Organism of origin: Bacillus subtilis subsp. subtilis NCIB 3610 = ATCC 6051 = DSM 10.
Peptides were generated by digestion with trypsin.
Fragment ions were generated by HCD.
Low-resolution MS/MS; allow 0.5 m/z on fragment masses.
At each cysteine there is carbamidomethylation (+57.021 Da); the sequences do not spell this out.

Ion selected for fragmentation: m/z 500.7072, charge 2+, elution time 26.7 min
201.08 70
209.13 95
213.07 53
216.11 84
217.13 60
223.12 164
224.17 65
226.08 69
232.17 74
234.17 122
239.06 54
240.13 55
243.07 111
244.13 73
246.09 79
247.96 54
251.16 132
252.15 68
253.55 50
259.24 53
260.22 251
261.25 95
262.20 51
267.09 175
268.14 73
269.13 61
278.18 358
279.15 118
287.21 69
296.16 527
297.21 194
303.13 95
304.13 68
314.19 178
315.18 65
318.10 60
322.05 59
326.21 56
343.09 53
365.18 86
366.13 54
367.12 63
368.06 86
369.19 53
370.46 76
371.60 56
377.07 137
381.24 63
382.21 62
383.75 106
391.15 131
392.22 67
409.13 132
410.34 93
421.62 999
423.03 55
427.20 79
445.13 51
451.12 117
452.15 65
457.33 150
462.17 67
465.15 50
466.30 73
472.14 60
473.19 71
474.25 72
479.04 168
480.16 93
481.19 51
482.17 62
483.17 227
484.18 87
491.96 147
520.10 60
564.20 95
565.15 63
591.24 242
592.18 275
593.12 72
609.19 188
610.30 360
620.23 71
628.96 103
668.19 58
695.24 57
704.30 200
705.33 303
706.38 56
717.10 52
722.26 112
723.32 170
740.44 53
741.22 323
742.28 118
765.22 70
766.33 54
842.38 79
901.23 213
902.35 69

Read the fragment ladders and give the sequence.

The neutral mass is 999.400 Da for the 2+ precursor at m/z 500.7072.

y series, read from the C-terminus, beginning at water plus a proton (19.018):
y2 234.17: +215.15 = a gap that may be K/Q + S, or N + T (this step gives no order)
y3 365.18: +131.01 = M
y4 479.04: +113.86 = N
y5 610.30: +131.26 = M
y6 741.22: +130.92 = M
y7 901.23: +160.01 = C(+57.02)
Subtract the last y ion from the whole peptide (MH+): 99.18 = V

b-ion ladder, read starting at the N-terminus, from a single proton (1.007):
b2 260.22: +259.21 = a gap that may be C(+57.02) + V, or K/Q + M (this step gives no order)
b3 391.15: +130.93 = M

That gives VCMMNM[gap 215.15]; these steps do not settle the rest.

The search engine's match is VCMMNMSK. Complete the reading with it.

- SK: calculated 215.127, observed 215.15
Total: 999.401 Da calculated, 999.400 Da from the precursor.

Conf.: 99%
Annotated peaks:
y2-H2O: 216.11
a2: 232.17
y2: 234.17
b2: 260.22
y3: 365.18
b3: 391.15
y7²⁺: 451.12
y4-NH3: 462.17
y4: 479.04
prec-H2O²⁺: 491.96
y5-H2O: 592.18
y5: 610.30
y6: 741.22
y6 M+1: 742.28
y7: 901.23
y7 M+1: 902.35